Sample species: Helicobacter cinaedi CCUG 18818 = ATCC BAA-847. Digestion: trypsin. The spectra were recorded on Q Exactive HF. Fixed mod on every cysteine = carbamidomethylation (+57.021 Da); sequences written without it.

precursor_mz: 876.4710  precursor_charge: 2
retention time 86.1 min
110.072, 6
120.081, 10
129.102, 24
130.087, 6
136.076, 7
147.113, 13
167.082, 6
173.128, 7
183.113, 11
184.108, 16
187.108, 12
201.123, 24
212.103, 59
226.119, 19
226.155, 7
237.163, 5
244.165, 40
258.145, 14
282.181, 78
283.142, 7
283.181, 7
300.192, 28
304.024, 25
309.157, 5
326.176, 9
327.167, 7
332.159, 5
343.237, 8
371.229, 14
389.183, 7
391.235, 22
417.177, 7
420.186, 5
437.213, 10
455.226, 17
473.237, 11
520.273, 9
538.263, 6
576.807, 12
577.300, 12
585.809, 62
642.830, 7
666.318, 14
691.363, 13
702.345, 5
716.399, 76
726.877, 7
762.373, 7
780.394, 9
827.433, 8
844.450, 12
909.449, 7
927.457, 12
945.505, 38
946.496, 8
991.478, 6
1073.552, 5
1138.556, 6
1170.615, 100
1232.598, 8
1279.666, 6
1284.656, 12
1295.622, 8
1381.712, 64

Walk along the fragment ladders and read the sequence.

Since the precursor at m/z 876.4710 has charge 2+, its neutral mass is 1750.927 Da.

y ions read from the C-terminal end; the starting point is water plus a proton (19.018):
y1 147.113: +128.095 = K
y2 244.165: +97.052 = P
y3 391.235: +147.070 = F
y4 520.273: +129.038 = E
y6 716.399: +196.126 = possibly P + V (order not shown)
y7 844.450: +128.051 = Q
y8 945.505: +101.055 = T
y9 1073.552: +128.047 = Q
y10 1170.615: +97.063 = P
y11 1284.656: +114.041 = N
y12 1381.712: +97.056 = P
Remaining mass between the last y ion and MH+: 370.22 = an open gap

b series, read from the N-terminus, beginning at a proton (1.007):
b2 201.123: +200.116 = possibly L/I + S, or T + V (order not shown)
b3 300.192: +99.069 = V
b4 371.229: +71.037 = A

Together the steps give [200.116]VAPNPQTQ[196.126]EFPK, with each open stretch written as its mass.

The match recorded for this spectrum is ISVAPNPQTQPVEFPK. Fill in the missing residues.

200.116 = IS (calculated 200.116)
196.126 = PV (calculated 196.121)
Total: 1750.925 Da calculated, 1750.927 Da from the precursor.

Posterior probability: 0.99
Ion assignments: 147.113 = y(1) | 244.165 = y(2) | 391.235 = y(3) | 520.273 = y(4) | 716.399 = y(6) | 844.450 = y(7) | 945.505 = y(8) | 1073.552 = y(9) | 1170.615 = y(10) | 585.809 = y(10)++ | 1284.656 = y(11) | 642.830 = y(11)++ | 1381.712 = y(12) | 691.363 = y(12)++ | 726.877 = y(13)++ | 201.123 = b(2) | 300.192 = b(3) | 371.229 = b(4) | 129.102 = y(1)-H2O | 130.087 = y(1)-NH3 | 226.155 = y(2)-H2O | 827.433 = y(7)-NH3 | 576.807 = y(10)-H2O++ | 577.300 = y(10)-NH3++ | 183.113 = b(2)-H2O | 282.181 = b(3)-H2O | 173.128 = a(2) | 184.108 = int. PN-CO | 187.108 = int. SV | 212.103 = int. PN | 226.119 = int. PQ | 258.145 = int. SVA | 283.142 = int. APN | 309.157 = int. PNP | 327.167 = int. PQT | 437.213 = int. PNPQ | 455.226 = int. PQTQ | 473.237 = int. PVEF | 538.263 = int. PNPQT | 666.318 = int. PNPQTQ | 120.081 = immonium F